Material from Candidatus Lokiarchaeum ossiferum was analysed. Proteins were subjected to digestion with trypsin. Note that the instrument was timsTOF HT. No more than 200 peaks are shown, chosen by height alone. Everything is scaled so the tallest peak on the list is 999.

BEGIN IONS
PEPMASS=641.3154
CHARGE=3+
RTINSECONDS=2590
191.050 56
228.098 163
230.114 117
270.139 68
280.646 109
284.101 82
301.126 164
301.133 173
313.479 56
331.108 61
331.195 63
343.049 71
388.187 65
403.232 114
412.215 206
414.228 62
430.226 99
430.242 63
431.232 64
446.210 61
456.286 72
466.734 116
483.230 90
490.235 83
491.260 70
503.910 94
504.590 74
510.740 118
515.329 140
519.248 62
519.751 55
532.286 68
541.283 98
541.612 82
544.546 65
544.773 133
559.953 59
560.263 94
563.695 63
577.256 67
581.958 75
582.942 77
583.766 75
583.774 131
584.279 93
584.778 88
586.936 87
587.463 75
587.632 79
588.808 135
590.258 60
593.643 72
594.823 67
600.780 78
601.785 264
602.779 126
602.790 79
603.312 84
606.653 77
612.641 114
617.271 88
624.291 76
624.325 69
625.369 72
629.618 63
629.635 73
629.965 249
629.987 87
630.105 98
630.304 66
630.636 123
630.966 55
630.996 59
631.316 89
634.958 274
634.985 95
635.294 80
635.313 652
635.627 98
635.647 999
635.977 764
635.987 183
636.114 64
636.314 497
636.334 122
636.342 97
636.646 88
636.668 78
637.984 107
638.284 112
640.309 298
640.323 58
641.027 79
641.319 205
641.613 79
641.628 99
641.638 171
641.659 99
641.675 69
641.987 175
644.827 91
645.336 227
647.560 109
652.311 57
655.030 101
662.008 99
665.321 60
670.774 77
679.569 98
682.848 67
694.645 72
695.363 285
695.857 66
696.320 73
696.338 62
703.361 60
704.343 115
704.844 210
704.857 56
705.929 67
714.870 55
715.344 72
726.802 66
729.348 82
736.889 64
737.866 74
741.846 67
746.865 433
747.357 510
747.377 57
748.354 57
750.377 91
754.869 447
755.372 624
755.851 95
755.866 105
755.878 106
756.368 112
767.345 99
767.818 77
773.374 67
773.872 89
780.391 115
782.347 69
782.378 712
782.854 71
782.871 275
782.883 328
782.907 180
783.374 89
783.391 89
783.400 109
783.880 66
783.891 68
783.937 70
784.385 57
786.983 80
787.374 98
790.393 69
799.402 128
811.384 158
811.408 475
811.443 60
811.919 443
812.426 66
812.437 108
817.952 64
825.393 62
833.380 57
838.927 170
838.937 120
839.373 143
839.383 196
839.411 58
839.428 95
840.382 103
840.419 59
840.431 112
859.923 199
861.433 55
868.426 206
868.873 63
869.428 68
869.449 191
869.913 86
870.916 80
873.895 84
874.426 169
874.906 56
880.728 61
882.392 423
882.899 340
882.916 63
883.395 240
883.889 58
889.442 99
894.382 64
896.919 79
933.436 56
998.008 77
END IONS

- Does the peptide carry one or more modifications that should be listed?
  Negative.

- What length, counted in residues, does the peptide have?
  Residue count: 15.

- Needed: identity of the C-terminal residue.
  The residue is arginine (R).

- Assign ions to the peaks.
    270.139 y4-NH3^2
  284.101 b2-NH3
  301.133 b2
  446.210 y7-H2O^2
  456.286 int(ITQL)
  510.740 y8-NH3^2
  519.248 y8^2
  519.751 y8^2 iso1
  583.774 y9^2
  584.279 y9^2 iso1
  584.778 y9^2 iso2
  631.316 y10-H2O^2
  635.313 p-H2O^3
  635.647 p-NH3^3
  635.977 p-NH3^3 iso1
  635.987 p-NH3^3 iso1
  636.314 p-NH3^3 iso2
  636.646 p-NH3^3 iso3
  641.319 p^3
  704.343 y11^2
  754.869 y12^2
  755.372 y12^2 iso1
  755.878 y12^2 iso2
  780.391 y6
  811.408 y13^2
  859.923 y14-NH3^2
  868.426 y14^2
  874.426 b14^2

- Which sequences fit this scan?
  #1 WNITQLEQEHSMLHR: probable

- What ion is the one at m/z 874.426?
  That's b14^2 at m/z 874.426, in other words the first 14 residues (WNITQLEQEHSMLH), charge 2+.

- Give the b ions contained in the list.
  b2 and b14.

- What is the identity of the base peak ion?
  m/z 635.647: p-NH3^3, the whole peptide after loss of ammonia.

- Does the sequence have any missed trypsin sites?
  Zero missed sites.